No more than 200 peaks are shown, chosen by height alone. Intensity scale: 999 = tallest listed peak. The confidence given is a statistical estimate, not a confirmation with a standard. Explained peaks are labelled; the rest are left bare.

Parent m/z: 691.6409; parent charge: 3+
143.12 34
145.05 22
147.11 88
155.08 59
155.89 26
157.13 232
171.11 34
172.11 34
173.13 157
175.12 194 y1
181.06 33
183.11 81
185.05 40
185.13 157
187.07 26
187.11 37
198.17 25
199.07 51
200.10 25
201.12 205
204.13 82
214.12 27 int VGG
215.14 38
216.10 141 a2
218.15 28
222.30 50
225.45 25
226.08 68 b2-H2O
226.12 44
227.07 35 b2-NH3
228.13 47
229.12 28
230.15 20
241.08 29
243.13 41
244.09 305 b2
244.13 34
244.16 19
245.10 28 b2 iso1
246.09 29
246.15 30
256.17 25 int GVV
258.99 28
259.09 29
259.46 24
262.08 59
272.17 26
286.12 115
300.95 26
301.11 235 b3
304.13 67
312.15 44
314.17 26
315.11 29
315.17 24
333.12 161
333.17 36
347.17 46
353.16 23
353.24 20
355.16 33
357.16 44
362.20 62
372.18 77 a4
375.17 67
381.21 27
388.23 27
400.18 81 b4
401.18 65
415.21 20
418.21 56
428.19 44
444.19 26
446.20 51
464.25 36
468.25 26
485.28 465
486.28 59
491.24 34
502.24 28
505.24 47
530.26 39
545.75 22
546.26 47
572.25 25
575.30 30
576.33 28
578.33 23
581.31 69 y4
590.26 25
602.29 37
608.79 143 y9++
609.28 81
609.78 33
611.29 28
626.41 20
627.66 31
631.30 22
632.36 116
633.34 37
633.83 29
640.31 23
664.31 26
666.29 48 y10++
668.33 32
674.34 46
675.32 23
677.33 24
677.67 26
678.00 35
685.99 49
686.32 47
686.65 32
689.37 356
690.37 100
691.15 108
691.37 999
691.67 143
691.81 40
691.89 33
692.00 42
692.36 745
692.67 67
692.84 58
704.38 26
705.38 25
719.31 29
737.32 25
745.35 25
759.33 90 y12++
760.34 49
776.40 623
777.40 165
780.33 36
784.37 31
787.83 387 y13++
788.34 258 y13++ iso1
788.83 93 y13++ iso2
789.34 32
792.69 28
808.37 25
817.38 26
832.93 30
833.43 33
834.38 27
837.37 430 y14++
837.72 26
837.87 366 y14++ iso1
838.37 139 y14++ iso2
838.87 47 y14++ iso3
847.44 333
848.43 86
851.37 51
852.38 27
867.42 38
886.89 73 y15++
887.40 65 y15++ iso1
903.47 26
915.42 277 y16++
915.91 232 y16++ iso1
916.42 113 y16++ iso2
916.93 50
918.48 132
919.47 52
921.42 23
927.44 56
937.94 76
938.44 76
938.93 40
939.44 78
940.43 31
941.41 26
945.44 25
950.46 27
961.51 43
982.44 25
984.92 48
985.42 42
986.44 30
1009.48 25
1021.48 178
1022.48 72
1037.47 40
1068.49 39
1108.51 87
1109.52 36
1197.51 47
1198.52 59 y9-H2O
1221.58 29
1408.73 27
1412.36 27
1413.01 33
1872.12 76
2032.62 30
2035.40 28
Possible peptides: {"NEGVVGGEDYEEVDRYSR": "99%"}
Cleavages seen: 9 of 17 | Precursor neutral mass: 2071.901 Da | Residues whose order the peaks leave open: N1-E2, G7-E8, Y10-D14, R15-S17

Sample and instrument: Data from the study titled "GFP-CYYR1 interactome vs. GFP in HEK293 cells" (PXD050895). Organism: Homo sapiens. Sample details: strain: HEK293; material: cell lysate; extract: GFP-Trap affinity pull-down. Proteolysis: trypsin. The peptide ions were fragmented by HCD; the mass spectrometer was Q Exactive HF-X.